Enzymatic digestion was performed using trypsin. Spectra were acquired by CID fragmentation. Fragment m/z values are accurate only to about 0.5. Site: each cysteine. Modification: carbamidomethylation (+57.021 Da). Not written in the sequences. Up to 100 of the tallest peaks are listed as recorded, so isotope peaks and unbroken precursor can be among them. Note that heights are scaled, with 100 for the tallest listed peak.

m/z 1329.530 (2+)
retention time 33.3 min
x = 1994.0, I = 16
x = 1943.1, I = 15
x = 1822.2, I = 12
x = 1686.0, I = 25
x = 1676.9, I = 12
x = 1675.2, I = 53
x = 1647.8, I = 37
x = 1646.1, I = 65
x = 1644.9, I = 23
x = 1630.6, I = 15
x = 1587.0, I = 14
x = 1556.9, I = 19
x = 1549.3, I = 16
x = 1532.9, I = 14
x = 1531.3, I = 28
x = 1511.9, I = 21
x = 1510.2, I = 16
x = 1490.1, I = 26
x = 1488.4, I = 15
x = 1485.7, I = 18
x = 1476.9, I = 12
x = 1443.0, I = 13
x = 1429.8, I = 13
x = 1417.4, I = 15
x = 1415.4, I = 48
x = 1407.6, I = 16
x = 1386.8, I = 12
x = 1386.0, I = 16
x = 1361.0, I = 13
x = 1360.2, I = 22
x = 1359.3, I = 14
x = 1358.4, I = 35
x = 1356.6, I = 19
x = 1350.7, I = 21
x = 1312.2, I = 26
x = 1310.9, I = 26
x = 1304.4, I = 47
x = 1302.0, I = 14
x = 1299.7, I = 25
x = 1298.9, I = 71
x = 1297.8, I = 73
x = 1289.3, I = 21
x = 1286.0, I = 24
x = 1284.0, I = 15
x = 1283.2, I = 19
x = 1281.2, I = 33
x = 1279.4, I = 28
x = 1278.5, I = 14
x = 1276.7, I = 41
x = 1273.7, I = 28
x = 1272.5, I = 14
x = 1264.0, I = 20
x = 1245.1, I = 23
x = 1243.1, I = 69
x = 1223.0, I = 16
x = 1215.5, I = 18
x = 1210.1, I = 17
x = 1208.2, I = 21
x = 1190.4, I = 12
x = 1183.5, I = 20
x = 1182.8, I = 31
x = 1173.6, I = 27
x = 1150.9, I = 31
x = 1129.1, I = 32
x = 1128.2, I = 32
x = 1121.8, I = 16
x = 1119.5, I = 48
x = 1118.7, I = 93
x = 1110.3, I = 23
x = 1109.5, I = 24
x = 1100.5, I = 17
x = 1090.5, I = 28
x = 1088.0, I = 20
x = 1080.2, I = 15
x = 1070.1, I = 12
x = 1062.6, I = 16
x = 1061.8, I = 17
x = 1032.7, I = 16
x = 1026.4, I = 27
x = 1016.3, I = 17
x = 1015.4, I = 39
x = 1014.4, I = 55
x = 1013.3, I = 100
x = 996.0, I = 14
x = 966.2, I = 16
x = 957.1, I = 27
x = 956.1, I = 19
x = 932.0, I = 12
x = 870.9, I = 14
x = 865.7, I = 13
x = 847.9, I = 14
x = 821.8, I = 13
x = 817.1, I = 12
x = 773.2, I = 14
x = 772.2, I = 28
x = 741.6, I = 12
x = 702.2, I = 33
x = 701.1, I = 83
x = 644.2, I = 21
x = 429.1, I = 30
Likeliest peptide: MYQGGAGGDM[Oxidation]GGAMDDDGPSAGGASGAGPK - uncertain, 55%; alternatively M[Oxidation]YQGGAGGDMGGAMDDDGPSAGGASGAGPK - outside chance, 35%; alternatively MYQGGAGGDMGGAM[Oxidation]DDDGPSAGGASGAGPK - outside chance, 10%
Fragment matches under the best match:
429.1: y5
644.2: y8
701.1: y9
702.2: y9 13C
772.2: y10
773.2: y10 13C
956.1: y12 or a10
966.2: b10-H2O
1013.3: y13
1014.4: y13 13C
1070.1: a12
1080.2: b12-H2O
1118.7: y27++
1128.2: y14
1182.8: y28++
1243.1: y15
1264.0: y29++
1283.2: b14-NH3
1358.4: y16
1359.3: y16 13C
1415.4: b15